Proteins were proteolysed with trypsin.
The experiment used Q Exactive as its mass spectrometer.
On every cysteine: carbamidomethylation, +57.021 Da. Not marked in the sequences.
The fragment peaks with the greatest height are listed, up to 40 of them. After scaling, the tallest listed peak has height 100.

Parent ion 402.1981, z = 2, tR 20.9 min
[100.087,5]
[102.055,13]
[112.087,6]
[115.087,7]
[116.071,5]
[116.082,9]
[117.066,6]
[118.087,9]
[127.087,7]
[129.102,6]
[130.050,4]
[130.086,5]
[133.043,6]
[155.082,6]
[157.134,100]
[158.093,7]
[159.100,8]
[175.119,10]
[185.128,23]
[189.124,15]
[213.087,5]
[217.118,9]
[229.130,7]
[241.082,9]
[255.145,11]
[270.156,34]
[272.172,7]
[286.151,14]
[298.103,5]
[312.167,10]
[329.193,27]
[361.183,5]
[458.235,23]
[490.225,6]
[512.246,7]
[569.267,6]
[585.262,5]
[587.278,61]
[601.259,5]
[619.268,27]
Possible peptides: {"LAEEADR": "95%"}
Theoretical neutral mass: 802.3821 Da
Precursor error: -0.6 ppm
Explained intensity: 37%
Neutral mass: 802.382 Da
Stretches of unproven order: L1-A2, A5-D6
Fragment annotation: 175.12 y1, 361.18 y3, 490.23 y4, 619.27 y5, 185.13 b2, 158.09 y1-NH3, 601.26 y5-H2O, 157.13 a2, 102.06 E immonium, 112.09 R-NH3 immonium